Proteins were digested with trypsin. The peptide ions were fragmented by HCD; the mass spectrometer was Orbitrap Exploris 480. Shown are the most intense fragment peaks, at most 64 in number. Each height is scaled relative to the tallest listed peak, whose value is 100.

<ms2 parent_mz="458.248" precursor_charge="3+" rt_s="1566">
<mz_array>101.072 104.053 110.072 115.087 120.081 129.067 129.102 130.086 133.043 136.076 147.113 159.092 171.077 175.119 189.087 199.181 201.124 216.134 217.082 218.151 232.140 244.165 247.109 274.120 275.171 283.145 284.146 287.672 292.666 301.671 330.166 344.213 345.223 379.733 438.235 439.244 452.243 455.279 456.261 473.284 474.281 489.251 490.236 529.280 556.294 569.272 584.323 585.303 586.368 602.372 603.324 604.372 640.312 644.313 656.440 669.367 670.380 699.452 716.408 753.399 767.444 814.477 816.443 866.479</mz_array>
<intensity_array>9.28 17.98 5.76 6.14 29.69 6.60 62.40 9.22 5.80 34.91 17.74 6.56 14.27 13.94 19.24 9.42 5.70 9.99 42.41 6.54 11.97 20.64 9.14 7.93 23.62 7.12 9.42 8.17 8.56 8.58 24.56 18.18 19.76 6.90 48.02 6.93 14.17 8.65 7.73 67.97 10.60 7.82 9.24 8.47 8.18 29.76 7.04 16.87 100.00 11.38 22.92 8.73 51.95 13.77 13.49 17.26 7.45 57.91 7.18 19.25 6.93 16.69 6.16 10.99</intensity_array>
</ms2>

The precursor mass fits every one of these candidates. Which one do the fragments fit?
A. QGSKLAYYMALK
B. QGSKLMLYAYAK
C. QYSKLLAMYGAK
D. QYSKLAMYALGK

C, sequence QYSKLLAMYGAK.

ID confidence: high
Annotation: y1-H2O (129.10); y6 (640.31); y4 (438.24); imm. Y (136.08); y5 (569.27); y3 (275.17); y7 (753.40); imm. M (104.05); y1 (147.11); precursor-H2O^3 (452.24); y8 (866.48); a1 (101.07); y1-NH3 (130.09); b5-H2O^2 (301.67); b2-H2O (274.12); y2 (218.15); y2-NH3 (201.12)